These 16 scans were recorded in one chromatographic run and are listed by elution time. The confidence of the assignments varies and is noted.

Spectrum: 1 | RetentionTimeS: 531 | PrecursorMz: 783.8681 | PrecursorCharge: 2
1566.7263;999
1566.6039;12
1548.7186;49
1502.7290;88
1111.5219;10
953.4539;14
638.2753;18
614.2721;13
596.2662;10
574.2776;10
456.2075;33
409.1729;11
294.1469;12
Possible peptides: {"PGTAEGTTTITQDM[Oxidation]K": "90%"}
Interpreted peaks:
294.1469,y2 +M[Oxidation]K
409.1729,y3 +D
638.2753,y5 +TQ
953.4539,y8 +TTI
1111.5219,y10 +GT
456.2075,b5
614.2721,b7 +GT
574.2776,y5-CH4SO
596.2662,b7-H2O
1566.7263,parent

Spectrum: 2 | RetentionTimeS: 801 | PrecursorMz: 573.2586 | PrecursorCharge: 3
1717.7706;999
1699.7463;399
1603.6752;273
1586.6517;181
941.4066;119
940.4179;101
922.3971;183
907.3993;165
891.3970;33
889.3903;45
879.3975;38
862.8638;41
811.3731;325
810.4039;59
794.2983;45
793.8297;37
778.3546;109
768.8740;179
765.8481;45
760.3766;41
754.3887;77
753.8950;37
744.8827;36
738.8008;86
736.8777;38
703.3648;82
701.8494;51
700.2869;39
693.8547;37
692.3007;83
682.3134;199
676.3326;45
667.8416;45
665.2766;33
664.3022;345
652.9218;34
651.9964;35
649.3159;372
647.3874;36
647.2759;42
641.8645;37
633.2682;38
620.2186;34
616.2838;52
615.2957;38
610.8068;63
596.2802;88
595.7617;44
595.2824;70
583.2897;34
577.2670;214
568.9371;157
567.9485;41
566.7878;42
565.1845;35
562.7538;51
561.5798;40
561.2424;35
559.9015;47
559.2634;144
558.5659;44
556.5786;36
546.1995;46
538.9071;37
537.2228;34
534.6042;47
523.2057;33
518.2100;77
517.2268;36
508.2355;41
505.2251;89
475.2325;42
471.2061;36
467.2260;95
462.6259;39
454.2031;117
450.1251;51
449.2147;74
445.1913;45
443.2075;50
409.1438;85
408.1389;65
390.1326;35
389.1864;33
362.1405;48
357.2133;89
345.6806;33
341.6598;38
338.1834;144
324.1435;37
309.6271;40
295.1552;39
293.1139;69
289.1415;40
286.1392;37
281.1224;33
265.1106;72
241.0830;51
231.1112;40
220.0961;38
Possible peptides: unassigned

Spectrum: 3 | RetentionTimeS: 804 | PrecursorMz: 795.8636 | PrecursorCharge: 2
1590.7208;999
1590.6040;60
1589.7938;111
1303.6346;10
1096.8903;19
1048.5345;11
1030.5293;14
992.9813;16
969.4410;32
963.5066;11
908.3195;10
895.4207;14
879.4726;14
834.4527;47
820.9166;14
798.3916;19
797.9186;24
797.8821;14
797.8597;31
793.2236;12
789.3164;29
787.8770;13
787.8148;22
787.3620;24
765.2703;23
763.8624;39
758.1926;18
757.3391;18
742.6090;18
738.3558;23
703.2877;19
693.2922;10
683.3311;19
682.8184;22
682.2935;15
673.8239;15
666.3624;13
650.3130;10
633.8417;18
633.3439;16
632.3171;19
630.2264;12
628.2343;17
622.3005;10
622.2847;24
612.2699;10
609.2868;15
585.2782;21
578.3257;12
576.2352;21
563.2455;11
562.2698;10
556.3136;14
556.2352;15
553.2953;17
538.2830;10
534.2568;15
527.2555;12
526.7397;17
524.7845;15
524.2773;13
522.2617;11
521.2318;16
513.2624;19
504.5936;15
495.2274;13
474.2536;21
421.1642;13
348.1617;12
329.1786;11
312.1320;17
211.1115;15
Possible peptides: {"DIM[Oxidation]HDEVLTMSQR": "30%"}
Interpreted peaks:
622.3005,y5
834.4527,y7 +VL
963.5066,y8 +E
738.3558,y12^2
628.2343,b5
969.4410,b8 +EVL
211.1115,b2-H2O
526.7397,b9-H2O^2
348.1617,a3
787.3620,parent-NH3^2

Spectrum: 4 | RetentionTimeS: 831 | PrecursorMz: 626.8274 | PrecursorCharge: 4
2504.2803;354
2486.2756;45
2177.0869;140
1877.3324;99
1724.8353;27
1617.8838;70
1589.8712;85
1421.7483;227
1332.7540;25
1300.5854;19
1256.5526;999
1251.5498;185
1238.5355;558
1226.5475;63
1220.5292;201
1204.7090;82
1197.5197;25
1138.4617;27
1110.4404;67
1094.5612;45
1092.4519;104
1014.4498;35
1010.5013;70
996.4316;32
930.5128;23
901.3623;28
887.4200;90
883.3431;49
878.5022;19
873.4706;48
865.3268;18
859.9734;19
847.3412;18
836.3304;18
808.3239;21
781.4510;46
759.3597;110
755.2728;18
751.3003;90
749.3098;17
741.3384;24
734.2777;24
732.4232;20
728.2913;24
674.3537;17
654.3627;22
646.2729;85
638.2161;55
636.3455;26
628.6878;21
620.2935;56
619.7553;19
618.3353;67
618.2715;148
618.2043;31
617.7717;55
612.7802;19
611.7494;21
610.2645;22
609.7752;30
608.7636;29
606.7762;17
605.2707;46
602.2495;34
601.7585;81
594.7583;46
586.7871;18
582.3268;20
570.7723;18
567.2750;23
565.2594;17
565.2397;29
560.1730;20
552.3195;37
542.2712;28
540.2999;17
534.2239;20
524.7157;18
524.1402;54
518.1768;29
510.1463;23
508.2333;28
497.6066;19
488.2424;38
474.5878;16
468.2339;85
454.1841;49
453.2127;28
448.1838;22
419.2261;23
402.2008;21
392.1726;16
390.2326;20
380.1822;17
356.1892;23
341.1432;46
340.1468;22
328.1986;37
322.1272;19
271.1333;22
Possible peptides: {"AAGKPIDKPNLVC[Carbamidomethyl]GPVQIC[Carbamidomethyl]W[Oxidation]HK": "30%"}
Interpreted peaks:
646.2729,y4
759.3597,y5 +I
380.1822,y5^2
887.4200,y6 +Q
542.2712,y8^2 +PV
1300.5854,y10 +C[Carbamidomethyl]G
2177.0869,y18
328.1986,b4
781.4510,b8
878.5022,b9 +P
1204.7090,b12 +NLV
1421.7483,b14 +C[Carbamidomethyl]G
474.5878,b14^3
1617.8838,b16 +PV
873.4706,b17^2 +Q
468.2339,y3-H2O
674.3537,b13-NH3^2
1589.8712,a16
2504.2803,parent

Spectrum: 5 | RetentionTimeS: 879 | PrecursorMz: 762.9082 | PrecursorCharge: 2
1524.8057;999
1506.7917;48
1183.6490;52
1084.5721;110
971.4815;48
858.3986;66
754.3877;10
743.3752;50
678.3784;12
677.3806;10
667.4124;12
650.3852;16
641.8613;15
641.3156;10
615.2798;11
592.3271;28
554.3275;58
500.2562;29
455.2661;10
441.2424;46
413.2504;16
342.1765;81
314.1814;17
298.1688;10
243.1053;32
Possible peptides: {"GNAVVIIDKDNNPR": "99%"}
Interpreted peaks:
500.2562,y4
615.2798,y5 +D
743.3752,y6 +K
858.3986,y7 +D
971.4815,y8 +I
1084.5721,y9 +I
1183.6490,y10 +V
592.3271,y10^2
641.8613,y11^2 +V
677.3806,y12^2 +A
243.1053,b3 +GNA
342.1765,b4 +V
441.2424,b5 +V
554.3275,b6 +I
667.4124,b7 +I
650.3852,b7-NH3
314.1814,a4
413.2504,a5
754.3877,parent-NH3^2
1524.8057,parent

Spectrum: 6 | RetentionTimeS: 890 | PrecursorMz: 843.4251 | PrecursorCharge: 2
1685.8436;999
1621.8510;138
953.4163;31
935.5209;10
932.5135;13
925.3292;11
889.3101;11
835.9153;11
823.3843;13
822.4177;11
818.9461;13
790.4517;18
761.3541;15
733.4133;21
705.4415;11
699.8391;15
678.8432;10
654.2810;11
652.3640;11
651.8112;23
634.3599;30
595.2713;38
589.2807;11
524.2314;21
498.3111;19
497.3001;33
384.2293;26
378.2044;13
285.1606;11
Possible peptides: {"GGVAVIHVGAATETEM[Oxidation]K": "99%"}
Interpreted peaks:
524.2314,y4
953.4163,y9
595.2713,y11^2 +HV
651.8112,y12^2 +I
384.2293,b5
497.3001,b6 +I
634.3599,b7 +H
733.4133,b8 +V
790.4517,b9 +G
932.5135,b11 +AA
761.3541,b16-H2O^2

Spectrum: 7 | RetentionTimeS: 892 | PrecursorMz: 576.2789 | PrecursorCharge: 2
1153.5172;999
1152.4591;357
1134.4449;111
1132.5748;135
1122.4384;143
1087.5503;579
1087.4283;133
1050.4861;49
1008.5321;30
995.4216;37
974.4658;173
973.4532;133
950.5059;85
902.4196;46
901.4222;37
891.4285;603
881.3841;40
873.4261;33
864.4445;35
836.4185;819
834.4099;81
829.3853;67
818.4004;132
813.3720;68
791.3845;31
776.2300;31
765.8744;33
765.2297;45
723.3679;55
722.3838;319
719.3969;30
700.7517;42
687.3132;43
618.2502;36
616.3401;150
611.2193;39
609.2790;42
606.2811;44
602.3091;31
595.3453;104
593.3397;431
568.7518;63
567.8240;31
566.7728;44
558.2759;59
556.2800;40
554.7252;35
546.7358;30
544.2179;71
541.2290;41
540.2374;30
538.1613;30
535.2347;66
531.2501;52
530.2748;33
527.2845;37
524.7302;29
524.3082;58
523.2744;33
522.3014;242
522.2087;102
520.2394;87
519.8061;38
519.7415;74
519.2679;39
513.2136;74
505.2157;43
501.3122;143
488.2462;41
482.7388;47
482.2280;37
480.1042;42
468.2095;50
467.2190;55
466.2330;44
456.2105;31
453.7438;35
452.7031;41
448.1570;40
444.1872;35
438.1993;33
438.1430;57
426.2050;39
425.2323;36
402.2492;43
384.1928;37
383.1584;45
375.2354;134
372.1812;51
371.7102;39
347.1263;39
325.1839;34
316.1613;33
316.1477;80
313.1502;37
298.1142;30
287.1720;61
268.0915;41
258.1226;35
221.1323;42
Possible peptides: {"LM[Oxidation]GW[Dioxidation]DVQVR": "40%"}
Interpreted peaks:
402.2492,y3 +QVR
501.3122,y4 +V
616.3401,y5 +D
834.4099,y6 +W[Dioxidation]
891.4285,y7 +G
519.7415,y8^2 +M[Oxidation]
873.4261,y7-H2O
974.4658,y8-CH4SO
520.2394,y8^2 iso1

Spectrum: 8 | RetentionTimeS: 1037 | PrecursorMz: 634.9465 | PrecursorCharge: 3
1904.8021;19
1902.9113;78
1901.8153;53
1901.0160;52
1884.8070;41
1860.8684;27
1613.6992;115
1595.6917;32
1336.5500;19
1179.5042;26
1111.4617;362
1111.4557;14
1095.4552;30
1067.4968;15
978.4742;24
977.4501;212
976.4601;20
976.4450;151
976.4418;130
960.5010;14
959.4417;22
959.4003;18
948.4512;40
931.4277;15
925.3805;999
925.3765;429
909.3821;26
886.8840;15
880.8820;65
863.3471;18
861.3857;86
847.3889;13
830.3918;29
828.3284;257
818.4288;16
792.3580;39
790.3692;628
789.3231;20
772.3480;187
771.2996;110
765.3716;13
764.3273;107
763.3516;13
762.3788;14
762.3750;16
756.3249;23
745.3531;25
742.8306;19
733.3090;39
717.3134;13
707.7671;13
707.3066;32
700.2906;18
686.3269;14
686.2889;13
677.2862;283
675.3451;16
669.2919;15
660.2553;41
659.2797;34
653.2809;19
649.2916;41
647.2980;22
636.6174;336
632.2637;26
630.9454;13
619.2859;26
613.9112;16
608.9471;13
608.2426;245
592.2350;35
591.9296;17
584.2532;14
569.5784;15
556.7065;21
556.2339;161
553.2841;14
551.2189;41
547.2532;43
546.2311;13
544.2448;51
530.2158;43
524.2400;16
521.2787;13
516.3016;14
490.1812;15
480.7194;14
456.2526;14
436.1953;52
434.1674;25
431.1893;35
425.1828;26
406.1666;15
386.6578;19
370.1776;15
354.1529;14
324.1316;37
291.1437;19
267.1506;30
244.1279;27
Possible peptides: {"DKDGNFIWPGYGDNM[Oxidation]R as its M+2 isotope": "99%"}
Interpreted peaks:
436.1953,y3 +NM[Oxidation]R
551.2189,y4 +D
608.2426,y5 +G
771.2996,y6 +Y
828.3284,y7 +G
925.3805,y8 +P
1111.4617,y9 +W
556.2339,y9^2
244.1279,b2 +DK
530.2158,b5 +DGN
677.2862,b6 +F
790.3692,b7 +I
976.4450,b8 +W
647.2980,b11^2 +PGY
733.3090,b13^2 +GD
544.2448,y5-CH4SO
707.3066,y6-CH4SO
764.3273,y7-CH4SO
861.3857,y8-CH4SO
659.2797,b6-H2O
660.2553,b6-NH3
772.3480,b7-H2O
649.2916,a6
762.3750,a7
948.4512,a8
434.1674,int. DGNF
977.4501,b8 iso1

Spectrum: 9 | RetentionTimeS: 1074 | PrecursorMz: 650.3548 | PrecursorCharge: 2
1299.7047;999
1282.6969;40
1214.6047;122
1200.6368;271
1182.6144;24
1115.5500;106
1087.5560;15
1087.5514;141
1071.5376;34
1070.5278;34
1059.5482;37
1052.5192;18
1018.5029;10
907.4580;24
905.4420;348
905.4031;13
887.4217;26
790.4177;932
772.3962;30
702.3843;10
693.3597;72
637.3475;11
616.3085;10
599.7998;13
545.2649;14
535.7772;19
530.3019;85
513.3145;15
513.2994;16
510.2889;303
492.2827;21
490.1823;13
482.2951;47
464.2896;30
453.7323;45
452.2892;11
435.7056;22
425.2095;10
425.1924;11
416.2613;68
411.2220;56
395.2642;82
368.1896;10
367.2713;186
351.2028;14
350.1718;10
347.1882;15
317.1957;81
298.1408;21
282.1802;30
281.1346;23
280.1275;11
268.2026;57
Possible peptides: {"VLS[Dehydrated]IDPYNVAAR": "85%"}
Interpreted peaks:
317.1957,y3 +AAR
416.2613,y4 +V
530.3019,y5 +N
693.3597,y6 +Y
347.1882,y6^2
790.4177,y7 +P
905.4420,y8 +D
1087.5514,y10 +S[Dehydrated]I
1200.6368,y11 +L
282.1802,b3 +VLS[Dehydrated]
395.2642,b4 +I
510.2889,b5 +D
887.4217,y8-H2O
1070.5278,y10-NH3
1182.6144,y11-H2O
492.2827,b5-H2O
367.2713,a4
482.2951,a5
1299.7047,parent
280.1275,int. S[Dehydrated]ID-H2O
298.1408,int. S[Dehydrated]ID
411.2220,int. LS[Dehydrated]ID
616.3085,int. PYNVAA
1071.5376,y10-NH3 iso1

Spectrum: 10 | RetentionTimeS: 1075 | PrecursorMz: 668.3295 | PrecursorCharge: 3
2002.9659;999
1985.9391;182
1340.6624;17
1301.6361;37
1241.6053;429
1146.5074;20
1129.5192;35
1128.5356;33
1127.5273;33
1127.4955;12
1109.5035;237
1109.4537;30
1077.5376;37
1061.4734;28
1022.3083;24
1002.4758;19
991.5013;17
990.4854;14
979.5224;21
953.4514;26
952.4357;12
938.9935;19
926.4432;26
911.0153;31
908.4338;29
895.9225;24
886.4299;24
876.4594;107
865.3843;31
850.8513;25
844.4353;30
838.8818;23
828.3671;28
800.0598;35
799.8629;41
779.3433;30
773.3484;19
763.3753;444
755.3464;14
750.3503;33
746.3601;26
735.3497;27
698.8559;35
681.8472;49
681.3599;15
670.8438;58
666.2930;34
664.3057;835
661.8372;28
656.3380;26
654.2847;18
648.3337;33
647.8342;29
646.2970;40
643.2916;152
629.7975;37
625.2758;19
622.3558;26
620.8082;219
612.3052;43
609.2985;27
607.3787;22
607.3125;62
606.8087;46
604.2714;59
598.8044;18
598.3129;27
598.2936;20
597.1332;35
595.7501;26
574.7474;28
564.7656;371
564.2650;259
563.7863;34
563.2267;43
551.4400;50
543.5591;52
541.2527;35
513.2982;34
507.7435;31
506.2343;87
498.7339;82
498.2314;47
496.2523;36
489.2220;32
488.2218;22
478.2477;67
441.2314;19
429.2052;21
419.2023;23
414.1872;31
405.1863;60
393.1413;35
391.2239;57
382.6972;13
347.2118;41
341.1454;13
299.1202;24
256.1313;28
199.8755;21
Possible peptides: {"[Glu->pyro-Glu]-EIGHSHPSVSNIVGEMTAR": "70%"}
Interpreted peaks:
478.2477,y4
664.3057,y6 +GE
763.3753,y7 +V
876.4594,y8 +I
990.4854,y9 +N
1077.5376,y10 +S
419.2023,b4
506.2343,b5 +S
643.2916,b6 +H
414.1872,b8^2 +PS
926.4432,b9 +V
1127.5273,b11 +SN
564.2650,b11^2
620.8082,b12^2 +I
698.8559,b14^2 +VG
646.2970,y6-H2O
746.3601,y7-NH3
488.2218,b5-H2O
625.2758,b6-H2O
405.1863,b8-H2O^2
908.4338,b9-H2O
498.2314,b10-H2O^2
1109.5035,b11-H2O
612.3052,b12-NH3^2
661.8372,b13-NH3^2
2002.9659,parent
1128.5356,b11 iso1

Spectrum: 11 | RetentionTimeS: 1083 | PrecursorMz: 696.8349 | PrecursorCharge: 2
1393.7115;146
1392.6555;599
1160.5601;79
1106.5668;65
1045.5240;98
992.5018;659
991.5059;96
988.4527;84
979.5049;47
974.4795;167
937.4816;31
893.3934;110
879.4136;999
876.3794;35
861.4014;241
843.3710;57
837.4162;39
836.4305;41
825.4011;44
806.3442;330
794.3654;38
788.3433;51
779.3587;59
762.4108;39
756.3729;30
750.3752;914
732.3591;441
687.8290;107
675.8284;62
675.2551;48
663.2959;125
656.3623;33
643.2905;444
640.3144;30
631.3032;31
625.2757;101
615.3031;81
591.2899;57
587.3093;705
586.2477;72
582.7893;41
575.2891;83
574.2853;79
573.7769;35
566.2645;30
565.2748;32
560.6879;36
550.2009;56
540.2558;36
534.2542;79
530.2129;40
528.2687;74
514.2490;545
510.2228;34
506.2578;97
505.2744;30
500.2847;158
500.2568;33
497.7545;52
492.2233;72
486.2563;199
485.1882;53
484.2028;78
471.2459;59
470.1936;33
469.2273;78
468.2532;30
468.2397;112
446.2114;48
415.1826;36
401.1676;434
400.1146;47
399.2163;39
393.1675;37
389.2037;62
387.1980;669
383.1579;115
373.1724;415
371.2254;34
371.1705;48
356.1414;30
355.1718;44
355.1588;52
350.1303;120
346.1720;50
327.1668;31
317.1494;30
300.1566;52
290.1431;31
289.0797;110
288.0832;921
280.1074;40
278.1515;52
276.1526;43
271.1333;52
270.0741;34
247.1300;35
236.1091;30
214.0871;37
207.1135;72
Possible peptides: {"N[Deamidated]GDIIEYSIPDR": "99%"}
Interpreted peaks:
290.1431,y2 +DR
387.1980,y3 +P
500.2847,y4 +I
587.3093,y5 +S
750.3752,y6 +Y
879.4136,y7 +E
992.5018,y8 +I
288.0832,b3 +N[Deamidated]GD
401.1676,b4 +I
514.2490,b5 +I
643.2905,b6 +E
806.3442,b7 +Y
893.3934,b8 +S
732.3591,y6-H2O
861.4014,y7-H2O
974.4795,y8-H2O
270.0741,b3-H2O
383.1579,b4-H2O
625.2757,b6-H2O
788.3433,b7-H2O
876.3794,b8-NH3
988.4527,b9-H2O
373.1724,a4
486.2563,a5
687.8290,parent-H2O^2
1392.6555,parent
471.2459,int. DIIE

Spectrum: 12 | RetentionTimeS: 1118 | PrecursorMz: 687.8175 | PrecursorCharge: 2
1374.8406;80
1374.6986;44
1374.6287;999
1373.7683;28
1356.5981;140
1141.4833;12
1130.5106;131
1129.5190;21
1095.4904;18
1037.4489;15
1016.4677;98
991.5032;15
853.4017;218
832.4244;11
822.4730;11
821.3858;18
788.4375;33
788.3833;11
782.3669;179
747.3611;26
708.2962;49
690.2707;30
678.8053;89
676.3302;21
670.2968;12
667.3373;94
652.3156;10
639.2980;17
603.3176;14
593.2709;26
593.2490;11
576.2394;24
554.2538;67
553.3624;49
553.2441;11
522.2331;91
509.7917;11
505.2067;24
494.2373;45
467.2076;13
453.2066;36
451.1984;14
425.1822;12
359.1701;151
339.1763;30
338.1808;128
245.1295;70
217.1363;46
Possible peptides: {"PFNYADLTDYR": "99%"}
Interpreted peaks:
338.1808,y2 +YR
453.2066,y3 +D
554.2538,y4 +T
667.3373,y5 +L
782.3669,y6 +D
853.4017,y7 +A
1016.4677,y8 +Y
1130.5106,y9 +N
639.2980,y10^2 +F
245.1295,b2 +PF
359.1701,b3 +N
522.2331,b4 +Y
593.2709,b5 +A
708.2962,b6 +D
821.3858,b7 +L
1037.4489,b9 +TD
505.2067,b4-NH3
576.2394,b5-NH3
217.1363,a2
494.2373,a4
678.8053,parent-H2O^2
1374.6287,parent
425.1822,int. FNY

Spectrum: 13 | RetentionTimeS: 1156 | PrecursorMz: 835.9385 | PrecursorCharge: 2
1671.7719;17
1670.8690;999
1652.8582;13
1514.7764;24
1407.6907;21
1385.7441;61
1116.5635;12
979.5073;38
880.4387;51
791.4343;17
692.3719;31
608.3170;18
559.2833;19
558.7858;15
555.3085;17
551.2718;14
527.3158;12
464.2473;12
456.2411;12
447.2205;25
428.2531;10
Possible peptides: {"GVEGLVHVSELSW[Dioxidation]VK": "90%"}
Interpreted peaks:
464.2473,y3 +W[Dioxidation]VK
551.2718,y4 +S
880.4387,y7 +SEL
979.5073,y8 +V
1116.5635,y9 +H
558.7858,y9^2
608.3170,y10^2 +V
1385.7441,y12 +GL
1514.7764,y13 +E
456.2411,b5
555.3085,b6 +V
692.3719,b7 +H
791.4343,b8 +V
447.2205,y3-NH3
1407.6907,b13-H2O
527.3158,a6
1670.8690,parent
559.2833,y9^2 iso1

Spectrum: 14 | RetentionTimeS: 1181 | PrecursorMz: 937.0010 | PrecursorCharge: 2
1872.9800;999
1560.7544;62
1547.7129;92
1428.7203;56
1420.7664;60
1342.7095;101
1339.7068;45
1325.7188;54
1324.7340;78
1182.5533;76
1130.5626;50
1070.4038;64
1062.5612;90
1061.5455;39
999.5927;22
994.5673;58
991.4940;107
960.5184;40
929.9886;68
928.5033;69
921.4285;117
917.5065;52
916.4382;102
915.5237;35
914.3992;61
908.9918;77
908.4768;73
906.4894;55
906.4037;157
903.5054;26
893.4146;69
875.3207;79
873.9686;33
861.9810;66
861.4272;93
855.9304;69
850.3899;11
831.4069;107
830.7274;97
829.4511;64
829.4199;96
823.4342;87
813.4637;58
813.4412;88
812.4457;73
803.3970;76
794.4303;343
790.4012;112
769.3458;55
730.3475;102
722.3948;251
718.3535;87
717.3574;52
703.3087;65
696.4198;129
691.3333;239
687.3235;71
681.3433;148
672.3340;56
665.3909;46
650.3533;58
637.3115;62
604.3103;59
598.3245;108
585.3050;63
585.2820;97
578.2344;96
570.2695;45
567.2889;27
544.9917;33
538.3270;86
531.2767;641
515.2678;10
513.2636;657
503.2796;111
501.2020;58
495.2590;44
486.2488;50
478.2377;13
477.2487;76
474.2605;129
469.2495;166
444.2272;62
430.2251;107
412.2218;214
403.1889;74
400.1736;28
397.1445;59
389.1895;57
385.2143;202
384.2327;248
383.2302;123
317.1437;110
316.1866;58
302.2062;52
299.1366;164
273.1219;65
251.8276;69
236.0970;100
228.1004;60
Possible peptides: {"GGTTITPALTVAVSQDVSR": "99%"}
Interpreted peaks:
604.3103,y5
691.3333,y6 +S
790.4012,y7 +V
861.4272,y8 +A
960.5184,y9 +V
1061.5455,y10 +T
1342.7095,y13 +PAL
722.3948,y14^2 +T
829.4511,y16^2 +TI
908.4768,y18^2 +GT
317.1437,b4
430.2251,b5 +I
531.2767,b6 +T
812.4457,b9 +PAL
1324.7340,y13-H2O
1325.7188,y13-NH3
299.1366,b4-H2O
412.2218,b5-H2O
513.2636,b6-H2O
681.3433,b8-H2O
794.4303,b9-H2O
994.5673,b11-H2O
503.2796,a6
928.5033,parent-NH3^2
1872.9800,parent
316.1866,int. TTI

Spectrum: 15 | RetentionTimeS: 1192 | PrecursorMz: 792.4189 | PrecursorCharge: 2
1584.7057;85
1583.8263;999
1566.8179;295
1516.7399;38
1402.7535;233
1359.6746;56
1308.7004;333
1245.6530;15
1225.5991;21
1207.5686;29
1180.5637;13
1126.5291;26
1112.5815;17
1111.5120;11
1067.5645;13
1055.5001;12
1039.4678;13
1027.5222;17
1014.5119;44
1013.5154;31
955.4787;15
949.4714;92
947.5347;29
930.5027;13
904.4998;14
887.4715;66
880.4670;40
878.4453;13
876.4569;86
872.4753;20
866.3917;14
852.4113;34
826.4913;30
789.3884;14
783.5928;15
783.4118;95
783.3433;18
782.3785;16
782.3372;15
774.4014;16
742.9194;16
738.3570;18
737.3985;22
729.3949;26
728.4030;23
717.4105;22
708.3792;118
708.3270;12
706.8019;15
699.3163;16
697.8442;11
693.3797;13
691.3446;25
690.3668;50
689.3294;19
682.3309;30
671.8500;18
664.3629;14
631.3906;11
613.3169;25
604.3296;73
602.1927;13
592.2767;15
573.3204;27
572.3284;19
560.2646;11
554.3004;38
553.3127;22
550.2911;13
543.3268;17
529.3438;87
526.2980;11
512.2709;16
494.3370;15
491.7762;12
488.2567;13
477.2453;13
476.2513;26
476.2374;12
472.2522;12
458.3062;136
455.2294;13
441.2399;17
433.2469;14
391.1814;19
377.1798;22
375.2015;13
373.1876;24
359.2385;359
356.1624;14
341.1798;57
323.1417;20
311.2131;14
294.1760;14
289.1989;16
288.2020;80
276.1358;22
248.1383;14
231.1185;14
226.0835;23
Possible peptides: {"QFPVVHPVC[Trioxidation]AVALR": "90%"}
Interpreted peaks:
288.2020,y2 +LR
359.2385,y3 +A
458.3062,y4 +V
529.3438,y5 +A
876.4569,y8 +PVC[Trioxidation]
1013.5154,y9 +H
1112.5815,y10 +V
1308.7004,y12 +PV
276.1358,b2 +QF
373.1876,b3 +P
472.2522,b4 +V
708.3792,b6 +VH
904.4998,b8 +PV
1055.5001,b9 +C[Trioxidation]
1126.5291,b10 +A
1225.5991,b11 +V
356.1624,b3-NH3
455.2294,b4-NH3
553.3127,b5-H2O
554.3004,b5-NH3
690.3668,b6-H2O
887.4715,b8-NH3
248.1383,a2
783.4118,parent-H2O^2
1583.8263,parent

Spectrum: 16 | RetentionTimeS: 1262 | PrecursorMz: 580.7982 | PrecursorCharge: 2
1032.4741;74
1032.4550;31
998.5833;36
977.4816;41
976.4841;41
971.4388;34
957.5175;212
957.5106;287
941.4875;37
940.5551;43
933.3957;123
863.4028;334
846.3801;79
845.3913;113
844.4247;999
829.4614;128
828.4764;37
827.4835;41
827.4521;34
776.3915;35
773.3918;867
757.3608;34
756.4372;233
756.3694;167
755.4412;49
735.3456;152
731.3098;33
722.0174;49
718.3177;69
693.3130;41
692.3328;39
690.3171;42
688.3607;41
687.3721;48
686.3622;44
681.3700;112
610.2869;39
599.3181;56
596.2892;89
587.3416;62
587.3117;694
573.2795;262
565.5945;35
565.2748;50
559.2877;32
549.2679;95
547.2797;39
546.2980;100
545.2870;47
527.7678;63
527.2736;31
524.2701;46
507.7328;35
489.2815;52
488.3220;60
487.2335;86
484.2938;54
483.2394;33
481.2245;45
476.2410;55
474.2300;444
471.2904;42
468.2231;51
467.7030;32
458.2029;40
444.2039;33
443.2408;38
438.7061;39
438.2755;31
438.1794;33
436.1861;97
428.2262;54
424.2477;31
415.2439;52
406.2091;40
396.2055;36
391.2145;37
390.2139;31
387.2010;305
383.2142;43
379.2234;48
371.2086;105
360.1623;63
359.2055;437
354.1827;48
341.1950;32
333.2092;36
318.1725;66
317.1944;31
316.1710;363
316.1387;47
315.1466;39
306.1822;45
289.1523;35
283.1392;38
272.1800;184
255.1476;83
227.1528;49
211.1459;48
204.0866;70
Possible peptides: {"AMIAWLDPSR as its M+1 isotope": "99%"}
Interpreted peaks:
359.2055,y3 +PSR
474.2300,y4 +D
587.3117,y5 +L
773.3918,y6 +W
844.4247,y7 +A
957.5175,y8 +I
316.1710,b3 +AMI
387.2010,b4 +A
573.2795,b5 +W
686.3622,b6 +L
341.1950,y3-H2O
756.3694,y6-NH3
545.2870,a5
371.2086,int. IAW
484.2938,int. IAWL

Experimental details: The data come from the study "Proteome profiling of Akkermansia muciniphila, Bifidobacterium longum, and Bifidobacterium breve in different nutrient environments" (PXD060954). Sample organism: Akkermansia muciniphila ATCC BAA-835. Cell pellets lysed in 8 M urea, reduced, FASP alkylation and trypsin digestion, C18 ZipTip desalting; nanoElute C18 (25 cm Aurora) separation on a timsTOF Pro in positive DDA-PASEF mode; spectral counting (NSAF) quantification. Sample details: strain: ATCC BAA-835; treatment: monoculture; medium: BHI base medium; material: cell pellet; time: 24 h. Protease used: trypsin. The instrument used was timsTOF Pro.